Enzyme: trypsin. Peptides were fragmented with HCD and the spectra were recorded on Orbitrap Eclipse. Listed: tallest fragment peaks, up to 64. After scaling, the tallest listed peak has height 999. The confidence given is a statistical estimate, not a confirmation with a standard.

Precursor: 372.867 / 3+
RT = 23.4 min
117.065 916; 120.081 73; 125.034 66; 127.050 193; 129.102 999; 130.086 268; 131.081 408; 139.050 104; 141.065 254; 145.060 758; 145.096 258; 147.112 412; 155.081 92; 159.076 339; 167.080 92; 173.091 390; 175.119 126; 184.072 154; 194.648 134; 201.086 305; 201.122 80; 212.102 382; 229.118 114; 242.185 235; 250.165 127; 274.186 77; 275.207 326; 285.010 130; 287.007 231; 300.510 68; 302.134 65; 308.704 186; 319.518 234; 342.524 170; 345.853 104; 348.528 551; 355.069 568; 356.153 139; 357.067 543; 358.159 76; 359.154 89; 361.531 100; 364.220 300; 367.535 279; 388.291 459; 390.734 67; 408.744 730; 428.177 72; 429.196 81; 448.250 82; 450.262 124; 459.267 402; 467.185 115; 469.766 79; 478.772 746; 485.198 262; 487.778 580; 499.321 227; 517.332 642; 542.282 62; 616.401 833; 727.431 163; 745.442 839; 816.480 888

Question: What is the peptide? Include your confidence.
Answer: {"SAQEPSEKLK": "99%"}

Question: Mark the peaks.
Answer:
ion	m/z
y(1)-18	129.102
y(4)	517.332
y(3)	388.291
y(1)	147.112
a(2)	131.081
b(2)	159.076
y(1)-17	130.086
b(2)-18	141.065
y(2)-18	242.185
y(4)-18	499.321
y(3)^2+	194.648
y(4)-18^2+	250.165

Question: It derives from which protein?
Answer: ATPase family AAA domain-containing protein 2 (LOC100756717, A0A9J7GL84), residues 1126 to 1135; the same sequence is also encoded elsewhere (other genes: 1).

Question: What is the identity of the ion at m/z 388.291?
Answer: Peak at m/z 388.291, assigned y(3): the last 3 residues (KLK), charge 1+.

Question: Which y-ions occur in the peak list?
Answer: y1, y3 and y4.

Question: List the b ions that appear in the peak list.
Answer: b2.